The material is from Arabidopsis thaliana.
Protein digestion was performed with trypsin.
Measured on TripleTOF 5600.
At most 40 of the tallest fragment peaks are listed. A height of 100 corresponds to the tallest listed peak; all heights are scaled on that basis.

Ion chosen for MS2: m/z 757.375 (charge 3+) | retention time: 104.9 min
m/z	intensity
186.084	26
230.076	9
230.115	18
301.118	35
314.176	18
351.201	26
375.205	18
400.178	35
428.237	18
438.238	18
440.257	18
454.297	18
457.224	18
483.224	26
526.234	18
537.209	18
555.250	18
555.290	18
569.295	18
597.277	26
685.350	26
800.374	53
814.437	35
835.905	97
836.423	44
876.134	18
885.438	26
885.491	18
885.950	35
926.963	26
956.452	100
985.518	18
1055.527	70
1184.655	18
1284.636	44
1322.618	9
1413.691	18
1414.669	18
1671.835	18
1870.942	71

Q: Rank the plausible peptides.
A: GGADVTVASVETQVGVDAC(+57.02)HGIK
Certainty: 0.99

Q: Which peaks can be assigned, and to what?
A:
| m/z | ion |
|---|---|
| 186.084 | b3+ |
| 230.115 | TQ internal |
| 301.118 | b4+ |
| 400.178 | b5+ |
| 483.224 | b6-H2O+ |
| 597.277 | y5-NH3+ |
| 685.350 | y6+ |
| 800.374 | y7+ |
| 835.905 | y16++ |
| 885.438 | y17++ |
| 926.963 | y18-H2O++ |
| 956.452 | y9+ |
| 985.518 | y19++ |
| 1055.527 | y10+ |
| 1284.636 | y12+ |
| 1413.691 | y13+ |
| 1870.942 | y18+ |